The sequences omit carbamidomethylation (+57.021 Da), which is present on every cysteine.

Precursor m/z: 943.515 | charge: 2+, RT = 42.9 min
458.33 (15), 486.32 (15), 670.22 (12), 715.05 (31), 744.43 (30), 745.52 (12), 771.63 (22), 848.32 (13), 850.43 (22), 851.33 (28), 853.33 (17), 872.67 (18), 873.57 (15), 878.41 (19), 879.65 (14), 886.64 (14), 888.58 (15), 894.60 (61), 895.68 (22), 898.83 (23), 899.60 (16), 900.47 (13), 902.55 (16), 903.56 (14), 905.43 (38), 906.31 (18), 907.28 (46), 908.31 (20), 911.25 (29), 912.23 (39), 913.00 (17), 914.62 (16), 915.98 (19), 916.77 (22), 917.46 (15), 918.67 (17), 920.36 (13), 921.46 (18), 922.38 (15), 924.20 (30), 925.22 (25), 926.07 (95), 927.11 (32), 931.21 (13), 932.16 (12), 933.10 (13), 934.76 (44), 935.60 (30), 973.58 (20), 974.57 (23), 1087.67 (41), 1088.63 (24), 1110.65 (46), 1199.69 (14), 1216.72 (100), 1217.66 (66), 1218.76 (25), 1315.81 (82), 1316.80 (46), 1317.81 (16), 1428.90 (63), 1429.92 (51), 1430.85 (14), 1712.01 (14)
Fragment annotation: y10 (1216.72), y11 (1315.81), y10 isotope (1217.66), y12 (1428.90), y12 isotope (1429.92), y11 isotope (1316.80), parent-18^2 (934.76), y9 (1087.67), y12^2 (715.05), y6 (744.43), y9 isotope (1088.63), y13^2 (771.63), y8 (973.58), y7 (872.67), b5 (458.33), y4 (486.32), b16 (1712.01), y10-17 (1199.69), y6 isotope (745.52)
Putative peptide: GESAILVENTKEEVIVR, confident
Mods: none | Calculated monoisotopic mass: 1885.0157 Da | Intensity explained: 40% | Bond coverage: 10 of 16 | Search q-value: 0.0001 | Protein match: Reticulon-4 (Rtn4, Q9JK11) | Protein positions: 298-314

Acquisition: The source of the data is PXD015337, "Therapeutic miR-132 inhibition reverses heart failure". Biological source: Rattus norvegicus. Recorded for this sample: material: neonatal rat cardiomyocytes, membrane protein fraction. Proteins were subjected to digestion with trypsin. The instrument used was Orbitrap Fusion Lumos. Fragment masses are of low resolution, good to about 0.5 m/z.